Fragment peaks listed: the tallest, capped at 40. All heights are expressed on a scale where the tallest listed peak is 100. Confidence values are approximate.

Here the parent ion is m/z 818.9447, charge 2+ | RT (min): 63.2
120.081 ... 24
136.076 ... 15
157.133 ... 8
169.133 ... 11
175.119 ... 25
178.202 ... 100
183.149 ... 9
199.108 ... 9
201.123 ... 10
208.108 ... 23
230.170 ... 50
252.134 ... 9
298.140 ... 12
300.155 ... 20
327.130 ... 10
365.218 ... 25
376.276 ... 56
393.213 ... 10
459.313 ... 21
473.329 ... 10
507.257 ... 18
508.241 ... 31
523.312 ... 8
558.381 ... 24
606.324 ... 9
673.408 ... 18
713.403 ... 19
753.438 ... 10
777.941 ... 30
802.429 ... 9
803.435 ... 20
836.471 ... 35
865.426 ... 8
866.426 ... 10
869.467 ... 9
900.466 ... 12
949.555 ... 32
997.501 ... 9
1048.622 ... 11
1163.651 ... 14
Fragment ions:
376.276,y1 +K[TMT6plex]
523.312,y2 +M[Oxidation]
900.466,b8
459.313,y2-CH4SO
558.381,y3-CH4SO
673.408,y4-CH4SO
836.471,y5-CH4SO
949.555,y6-CH4SO
1048.622,y7-CH4SO
1163.651,y8-CH4SO
208.108,b2-H2O
393.213,b4-NH3
507.257,b5-H2O
508.241,b5-NH3
606.324,b6-H2O
997.501,b9-H2O
300.155,int ALD
136.076,Y immonium
230.170,tag ion
Match: QPALDVLYDVM[Oxidation]K[TMT6plex] (highly likely)
Molecular formula: C71[13C]4H122N15[15N]O22S; Calculated monoisotopic mass: 1635.8745 Da; Error: +0.2 ppm; Share of listed intensity explained: 53%; Cleavages seen: 3 of 11; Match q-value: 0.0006; Precursor neutral mass: 1635.875 Da

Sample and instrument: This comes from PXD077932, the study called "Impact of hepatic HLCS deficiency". Sample species: Mus musculus. Sample details: run type: fraction series; material: liver; genotype: Hlcs floxed; time: 24 h fasted; tmt mix: eGFP-injected control and iCre-injected Hlcs liver knockout; fraction: 17. The enzyme used for digestion was trypsin. Instrument and fragmentation method: Orbitrap Fusion Lumos, HCD.